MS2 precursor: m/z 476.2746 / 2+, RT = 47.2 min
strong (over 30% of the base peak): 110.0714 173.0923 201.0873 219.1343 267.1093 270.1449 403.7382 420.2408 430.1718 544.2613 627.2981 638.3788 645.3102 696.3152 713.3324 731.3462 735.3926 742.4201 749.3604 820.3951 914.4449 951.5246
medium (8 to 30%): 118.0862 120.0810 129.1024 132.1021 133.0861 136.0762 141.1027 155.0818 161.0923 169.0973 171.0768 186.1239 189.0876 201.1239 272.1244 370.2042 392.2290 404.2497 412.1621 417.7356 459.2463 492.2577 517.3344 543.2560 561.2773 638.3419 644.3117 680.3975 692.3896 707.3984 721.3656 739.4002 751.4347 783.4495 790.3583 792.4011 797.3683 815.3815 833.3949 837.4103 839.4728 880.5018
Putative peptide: APHKGFPVV
Probability: 90%
Lower-ranked matches: none found
Cleavages seen: 5 of 8
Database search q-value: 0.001
Source protein: Protein-arginine deiminase type-2 (PADI2, Q9Y2J8)
Residues: 360-368
Species: Homo sapiens
Measured neutral mass: 950.535 Da
Annotation: 110.0714 imm(H), 118.0862 y1, 120.0810 imm(F), 141.1027 a2, 169.0973 b2, 392.2290 y7^2+, 417.7356 b8^2+, 638.3419 b6, 707.3984 a7, 735.3926 b7, 783.4495 y7, 880.5018 y8

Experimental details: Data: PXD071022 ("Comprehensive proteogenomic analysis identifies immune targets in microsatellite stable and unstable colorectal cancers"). The sample under study is from Homo sapiens. Sample conditions: material: primary tumor tissue (large intestine); clinical group: mucinous adenocarcinoma; extract: HLA class I peptides (W6/32 immunoprecipitation). Protease digestion: not performed. MS/MS acquired on Orbitrap Ascend.